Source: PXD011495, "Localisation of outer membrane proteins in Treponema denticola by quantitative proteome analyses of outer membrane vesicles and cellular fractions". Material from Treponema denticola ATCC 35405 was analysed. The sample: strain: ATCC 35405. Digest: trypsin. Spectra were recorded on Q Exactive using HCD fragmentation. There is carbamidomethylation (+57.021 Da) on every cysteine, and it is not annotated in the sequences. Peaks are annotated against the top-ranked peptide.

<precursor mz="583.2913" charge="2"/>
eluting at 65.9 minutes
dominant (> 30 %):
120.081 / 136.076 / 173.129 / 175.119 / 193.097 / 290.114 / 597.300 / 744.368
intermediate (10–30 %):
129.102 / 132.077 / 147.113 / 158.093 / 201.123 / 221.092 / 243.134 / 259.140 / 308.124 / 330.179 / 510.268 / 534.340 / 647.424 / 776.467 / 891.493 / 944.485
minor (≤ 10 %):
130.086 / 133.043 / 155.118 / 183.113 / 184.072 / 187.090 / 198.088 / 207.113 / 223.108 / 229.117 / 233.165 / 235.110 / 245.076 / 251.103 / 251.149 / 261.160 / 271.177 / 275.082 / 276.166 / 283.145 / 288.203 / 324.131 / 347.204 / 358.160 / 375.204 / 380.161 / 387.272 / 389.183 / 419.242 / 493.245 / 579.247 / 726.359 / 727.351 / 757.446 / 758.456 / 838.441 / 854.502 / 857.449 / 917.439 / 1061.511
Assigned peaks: 175.119 (y1); 288.203 (y2); 387.272 (y3); 534.340 (y4); 647.424 (y5); 776.467 (y6); 891.493 (y7); 275.082 (b2); 158.093 (y1-NH3); 271.177 (y2-NH3); 758.456 (y6-H2O); 358.160 (int DEI); 120.081 (imm. F); 133.043 (imm. C(cam))
Best match: NCDEIFVLR
Confidence: 90%
Calculated monoisotopic mass: 1164.5597 Da | Backbone bonds with an ion: 7 of 8 | From protein: ABC transporter, ATP-binding protein (TDE_0184, Q73RA7) | Organism: Treponema denticola | Stretches of unproven order: N1-C2
Probably co-isolated: GYSIFSYATR [z=2] - 221.092 (b2); 276.166 (y2); 308.124 (b3); 347.204 (y3); 510.268 (y4); 597.300 (y5); 744.368 (y6); 857.449 (y7); 944.485 (y8)